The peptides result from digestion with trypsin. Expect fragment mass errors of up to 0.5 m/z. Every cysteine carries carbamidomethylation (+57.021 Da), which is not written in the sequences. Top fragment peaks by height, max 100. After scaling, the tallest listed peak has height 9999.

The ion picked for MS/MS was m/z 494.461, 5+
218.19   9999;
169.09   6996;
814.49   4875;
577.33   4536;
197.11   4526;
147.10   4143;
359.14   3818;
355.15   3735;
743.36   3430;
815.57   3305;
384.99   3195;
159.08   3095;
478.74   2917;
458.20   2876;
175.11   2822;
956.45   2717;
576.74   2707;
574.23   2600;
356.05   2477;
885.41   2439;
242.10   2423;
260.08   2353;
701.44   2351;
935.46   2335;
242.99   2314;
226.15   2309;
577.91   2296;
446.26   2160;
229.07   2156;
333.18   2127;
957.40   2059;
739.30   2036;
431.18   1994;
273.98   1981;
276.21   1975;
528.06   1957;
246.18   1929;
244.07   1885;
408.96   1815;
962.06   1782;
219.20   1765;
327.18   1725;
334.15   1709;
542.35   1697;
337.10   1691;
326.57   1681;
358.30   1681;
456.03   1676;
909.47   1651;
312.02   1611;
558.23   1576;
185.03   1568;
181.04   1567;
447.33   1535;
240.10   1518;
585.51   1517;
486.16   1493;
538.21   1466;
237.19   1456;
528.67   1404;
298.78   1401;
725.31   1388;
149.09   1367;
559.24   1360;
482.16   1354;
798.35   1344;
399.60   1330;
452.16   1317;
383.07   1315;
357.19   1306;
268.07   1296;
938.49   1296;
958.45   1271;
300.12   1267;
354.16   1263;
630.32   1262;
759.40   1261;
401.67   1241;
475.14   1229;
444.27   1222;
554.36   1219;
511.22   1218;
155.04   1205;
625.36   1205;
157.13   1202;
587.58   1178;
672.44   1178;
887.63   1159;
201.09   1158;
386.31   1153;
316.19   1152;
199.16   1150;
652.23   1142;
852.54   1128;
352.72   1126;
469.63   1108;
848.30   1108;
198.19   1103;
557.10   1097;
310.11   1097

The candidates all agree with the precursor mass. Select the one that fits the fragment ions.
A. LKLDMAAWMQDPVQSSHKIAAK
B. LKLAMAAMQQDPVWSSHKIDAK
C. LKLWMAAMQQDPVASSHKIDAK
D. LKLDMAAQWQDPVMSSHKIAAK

Answer: C
Matched b and y ion counts: 11 for A, 17 for B, 21 for C and 10 for D.

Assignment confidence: 0.99
Explained peaks:
- 147.10: y1
- 218.19: y2
- 333.18: y3
- 446.26: y4
- 574.23: y5
- 798.35: y7
- 885.41: y8
- 956.45: y9
- 576.74: y11²⁺
- 384.99: y11³⁺
- 242.10: b2
- 355.15: b3
- 743.36: b6
- 814.49: b7
- 201.09: y2-NH3
- 938.49: y9-H2O
- 327.18: a3
- 159.08: imm W
- 815.57: b7 M+1
- 957.40: y9 M+1